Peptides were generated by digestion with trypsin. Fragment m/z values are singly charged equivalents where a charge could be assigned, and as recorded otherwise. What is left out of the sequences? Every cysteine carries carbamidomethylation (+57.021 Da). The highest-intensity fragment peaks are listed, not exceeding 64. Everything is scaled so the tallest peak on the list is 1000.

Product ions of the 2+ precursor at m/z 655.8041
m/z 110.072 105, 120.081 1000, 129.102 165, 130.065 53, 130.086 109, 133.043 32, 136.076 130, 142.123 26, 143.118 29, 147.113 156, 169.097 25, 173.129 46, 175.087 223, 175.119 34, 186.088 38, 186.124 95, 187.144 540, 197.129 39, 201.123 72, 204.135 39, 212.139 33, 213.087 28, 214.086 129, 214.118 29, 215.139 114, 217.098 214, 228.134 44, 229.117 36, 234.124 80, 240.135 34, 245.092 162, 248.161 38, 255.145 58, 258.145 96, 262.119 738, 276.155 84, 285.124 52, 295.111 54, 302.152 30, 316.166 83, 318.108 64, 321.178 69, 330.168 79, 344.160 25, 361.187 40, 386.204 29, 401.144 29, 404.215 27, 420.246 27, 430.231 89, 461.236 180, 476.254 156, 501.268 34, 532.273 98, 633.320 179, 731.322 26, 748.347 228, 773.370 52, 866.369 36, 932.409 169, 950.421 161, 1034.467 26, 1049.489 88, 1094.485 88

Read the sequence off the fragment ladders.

A precursor at m/z 655.8041 with charge 2+ means a neutral mass of 1309.594 Da.

y series, read from the C-terminus, beginning at water plus a proton (19.018):
y1 147.113: +128.095 = K
y2 276.155: +129.042 = E
y3 404.215: +128.060 = Q
y4 461.236: +57.021 = G
y5 532.273: +71.037 = A
y6 633.320: +101.047 = T
y7 748.347: +115.027 = D
y? 950.421: +202.074 = a gap consistent with A + M, or D + S
y? 1049.489: +99.068 = V
Beyond the last y ion, up to the whole peptide (MH+): 261.11 = a gap consistent with F + N

With a proton (1.007) as the starting point, the b ladder from the N-terminus reads:
b2 262.119: +261.112 = a gap consistent with F + N
b3 361.187: +99.068 = V

Sequence with mass gaps: {261.112}V{202.074}DTAGQEK.

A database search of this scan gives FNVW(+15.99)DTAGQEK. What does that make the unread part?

261.112: FN, 261.111 by calculation
202.074: W(+15.99), 202.074 by calculation
The whole peptide comes to 1309.594 Da, against 1309.594 measured.

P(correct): 90%
Assignments: 147.113 (y1); 276.155 (y2); 404.215 (y3); 461.236 (y4); 532.273 (y5); 633.320 (y6); 748.347 (y7); 950.421 (y8); 1049.489 (y9); 262.119 (b2); 361.187 (b3); 129.102 (y1-H2O); 130.086 (y1-NH3); 258.145 (y2-H2O); 386.204 (y3-H2O); 731.322 (y7-NH3); 932.409 (y8-H2O); 245.092 (b2-NH3); 344.160 (b3-NH3); 234.124 (a2); 186.088 (int. GQ); 186.124 (int. NV-CO); 214.118 (int. NV); 302.152 (int. VW(+15.99)); 318.108 (int. W(+15.99)D); 120.081 (immonium F)